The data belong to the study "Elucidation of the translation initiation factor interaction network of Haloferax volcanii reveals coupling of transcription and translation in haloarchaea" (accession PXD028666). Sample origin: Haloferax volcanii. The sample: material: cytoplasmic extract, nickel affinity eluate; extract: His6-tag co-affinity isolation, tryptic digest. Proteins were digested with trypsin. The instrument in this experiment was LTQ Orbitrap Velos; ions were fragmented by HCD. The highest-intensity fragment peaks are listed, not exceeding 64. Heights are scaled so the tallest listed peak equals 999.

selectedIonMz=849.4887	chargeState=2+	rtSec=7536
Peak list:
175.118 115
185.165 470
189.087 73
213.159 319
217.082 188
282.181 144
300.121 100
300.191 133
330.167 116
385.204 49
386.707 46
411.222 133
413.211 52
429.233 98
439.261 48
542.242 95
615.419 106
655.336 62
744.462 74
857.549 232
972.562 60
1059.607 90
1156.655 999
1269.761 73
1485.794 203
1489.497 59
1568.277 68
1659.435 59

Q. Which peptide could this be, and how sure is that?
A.
1. VISEIPSDIELTLLR 99%

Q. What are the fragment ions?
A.
mz,ion
175.118,y1
615.419,y5
744.462,y6
857.549,y7
972.562,y8
1059.607,y9
1156.655,y10
1485.794,y13
213.159,b2
300.191,b3
429.233,b4
282.181,b3-H2O
411.222,b4-H2O
185.165,a2
189.087,internal-SE-CO
217.082,internal-SE
300.121,internal-PSD
330.167,internal-ISE
542.242,internal-PSDIE

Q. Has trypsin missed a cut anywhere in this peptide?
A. The peptide contains none.